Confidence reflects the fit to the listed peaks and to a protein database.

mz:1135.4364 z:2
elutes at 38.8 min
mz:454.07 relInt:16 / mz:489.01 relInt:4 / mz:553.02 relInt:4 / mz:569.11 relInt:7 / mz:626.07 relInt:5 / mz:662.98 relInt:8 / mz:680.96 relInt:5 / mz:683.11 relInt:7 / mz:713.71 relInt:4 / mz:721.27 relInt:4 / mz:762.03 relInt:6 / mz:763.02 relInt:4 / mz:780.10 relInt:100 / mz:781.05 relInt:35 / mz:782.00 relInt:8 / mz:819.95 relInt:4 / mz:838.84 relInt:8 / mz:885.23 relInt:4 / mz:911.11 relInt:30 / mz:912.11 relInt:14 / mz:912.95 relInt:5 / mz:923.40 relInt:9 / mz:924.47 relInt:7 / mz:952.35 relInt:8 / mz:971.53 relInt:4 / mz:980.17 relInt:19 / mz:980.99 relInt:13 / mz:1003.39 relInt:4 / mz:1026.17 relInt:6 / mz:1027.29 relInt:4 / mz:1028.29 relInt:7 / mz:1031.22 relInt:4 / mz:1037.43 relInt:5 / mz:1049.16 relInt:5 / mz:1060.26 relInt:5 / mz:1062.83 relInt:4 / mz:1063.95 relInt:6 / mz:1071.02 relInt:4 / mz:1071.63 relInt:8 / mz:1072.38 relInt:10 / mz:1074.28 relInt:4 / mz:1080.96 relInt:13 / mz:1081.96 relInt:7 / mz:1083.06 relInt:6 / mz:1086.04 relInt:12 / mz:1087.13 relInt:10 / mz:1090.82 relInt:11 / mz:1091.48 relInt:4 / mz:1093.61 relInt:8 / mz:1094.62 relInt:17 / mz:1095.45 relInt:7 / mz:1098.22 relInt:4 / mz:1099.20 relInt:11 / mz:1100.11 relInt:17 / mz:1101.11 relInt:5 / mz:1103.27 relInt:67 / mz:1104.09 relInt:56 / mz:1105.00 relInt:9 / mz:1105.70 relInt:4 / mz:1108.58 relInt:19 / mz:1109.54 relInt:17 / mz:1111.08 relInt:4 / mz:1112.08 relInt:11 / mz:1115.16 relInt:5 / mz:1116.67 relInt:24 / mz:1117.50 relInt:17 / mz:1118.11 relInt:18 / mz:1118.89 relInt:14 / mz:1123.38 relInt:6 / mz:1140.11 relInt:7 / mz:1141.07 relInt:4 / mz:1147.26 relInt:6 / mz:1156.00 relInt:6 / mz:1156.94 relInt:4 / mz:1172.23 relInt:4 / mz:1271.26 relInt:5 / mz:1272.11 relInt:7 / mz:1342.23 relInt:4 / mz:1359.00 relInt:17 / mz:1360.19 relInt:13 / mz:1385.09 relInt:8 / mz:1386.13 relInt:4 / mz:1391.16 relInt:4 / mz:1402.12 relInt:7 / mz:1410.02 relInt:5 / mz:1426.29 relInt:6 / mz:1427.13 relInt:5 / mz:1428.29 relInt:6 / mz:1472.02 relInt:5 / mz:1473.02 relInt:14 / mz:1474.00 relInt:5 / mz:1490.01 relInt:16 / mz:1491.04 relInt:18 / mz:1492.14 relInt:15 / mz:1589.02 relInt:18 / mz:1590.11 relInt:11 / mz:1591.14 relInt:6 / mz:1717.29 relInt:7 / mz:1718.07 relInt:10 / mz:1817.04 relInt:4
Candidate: M(ox)YGGGAGAGM(ox)NMGGDMPGGDYSGK
Certainty: good
Chemical formula: C90H136N26O35S4
Calculated monoisotopic mass: 2268.8544 Da
Cleavages seen: 14 of 23
Precursor neutral mass: 2268.858 Da
Order not shown by the fragments: M1-Y2, G5-A6, G7-A8, G9-M10, Y21-K24
Peak identities:
y4 454.07
y5 569.11
y6 626.07
y7 683.11
y8 780.10
y9 911.11
y10 1026.17
y12 1140.11
y13 1271.26
y20^2+ 923.40
y22^2+ 980.17
b6 553.02
b8 680.96
b10 885.23
y8-H2O 762.03
b8-H2O 662.98
b12-H2O 1112.08
b15-NH3 1342.23
y8 M+1 781.05
y9 M+1 912.11
y10 M+1 1027.29
y12 M+1 1141.07

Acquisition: Enzyme used for proteolysis: trypsin. For these spectra the fragmentation method was CID. MS2 resolution: low (0.5 m/z tolerance).